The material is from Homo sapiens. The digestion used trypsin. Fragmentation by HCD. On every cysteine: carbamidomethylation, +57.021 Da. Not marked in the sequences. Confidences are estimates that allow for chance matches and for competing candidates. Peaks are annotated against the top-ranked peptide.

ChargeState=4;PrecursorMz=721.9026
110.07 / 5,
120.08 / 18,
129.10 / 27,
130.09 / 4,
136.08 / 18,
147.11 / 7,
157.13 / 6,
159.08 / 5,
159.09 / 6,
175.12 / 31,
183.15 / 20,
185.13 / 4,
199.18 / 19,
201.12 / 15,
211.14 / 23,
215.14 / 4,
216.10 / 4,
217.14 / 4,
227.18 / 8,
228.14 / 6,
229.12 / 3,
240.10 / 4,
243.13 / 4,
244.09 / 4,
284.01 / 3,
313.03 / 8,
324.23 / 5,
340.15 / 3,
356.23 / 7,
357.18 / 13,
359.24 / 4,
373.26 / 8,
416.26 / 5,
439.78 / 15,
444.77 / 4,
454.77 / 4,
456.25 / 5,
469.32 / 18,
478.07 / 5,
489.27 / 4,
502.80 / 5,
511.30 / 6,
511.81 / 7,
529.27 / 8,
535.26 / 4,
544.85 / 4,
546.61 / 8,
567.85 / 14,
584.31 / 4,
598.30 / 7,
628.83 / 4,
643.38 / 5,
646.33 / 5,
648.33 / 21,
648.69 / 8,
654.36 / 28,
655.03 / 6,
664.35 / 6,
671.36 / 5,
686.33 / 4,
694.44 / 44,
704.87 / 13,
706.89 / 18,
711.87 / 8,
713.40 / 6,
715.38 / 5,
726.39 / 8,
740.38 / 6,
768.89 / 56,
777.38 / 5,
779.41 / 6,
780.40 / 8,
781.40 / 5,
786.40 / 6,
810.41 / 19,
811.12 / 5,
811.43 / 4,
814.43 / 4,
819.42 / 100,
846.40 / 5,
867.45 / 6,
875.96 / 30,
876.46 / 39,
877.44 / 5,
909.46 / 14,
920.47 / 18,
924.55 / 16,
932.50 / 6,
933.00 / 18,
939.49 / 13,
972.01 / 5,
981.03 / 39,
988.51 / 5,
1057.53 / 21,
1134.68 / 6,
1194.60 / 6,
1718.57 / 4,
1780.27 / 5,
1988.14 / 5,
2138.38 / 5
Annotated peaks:
- y1, 175.12
- y3, 373.26
- y6, 726.39
- y8, 920.47
- y9, 1057.53
- y9^2+, 529.27
- y10, 1194.60
- y11^2+, 648.33
- y12^2+, 704.87
- y13^2+, 740.38
- y14^2+, 768.89
- y15^2+, 819.42
- y15^3+, 546.61
- y16^2+, 875.96
- y16^3+, 584.31
- y17^2+, 932.50
- y18^2+, 981.03
- y18^3+, 654.36
- b2, 244.09
- b3, 357.18
- b4, 456.25
- b9, 924.55
- b10^2+, 511.30
- b11, 1134.68
- b11^2+, 567.85
- y3-NH3, 356.23
- y15-H2O^2+, 810.41
- y16-NH3^2+, 867.45
- y18-H2O^2+, 972.01
- b3-NH3, 340.15
- b10-NH3^2+, 502.80
- a2, 216.10
- int(AI-CO), 157.13
- int(TG), 159.08
- int(LP-CO), 183.15
- int(AI), 185.13
- int(LL-CO), 199.18
- int(DL-CO), 201.12
- int(LP), 211.14
- int(LT), 215.14
- int(LL), 227.18
- int(AGV), 228.14
- int(DL), 229.12
- int(LPL), 324.23
- H immonium, 110.07
- b10^2+ M+1, 511.81
- y16^2+ M+1, 876.46
Proposed sequence: QDLVKAGVLPLLTGAITHHGHHTDVVR
Match confidence: probable
Close rivals: none
Chemical formula: C128H210N40O36; Error: -0.6 ppm; Share of listed intensity explained: 62%; Cleavages seen: 17 of 26; Protein: Armadillo repeat-containing protein 6 (ARMC6, Q6NXE6); Position in protein: 214-240; Taxon: Homo sapiens; Measured neutral mass: 2883.581 Da; Order not fixed by the main ion series: Q1-D2, K5-L9, G20-H21, H22-D24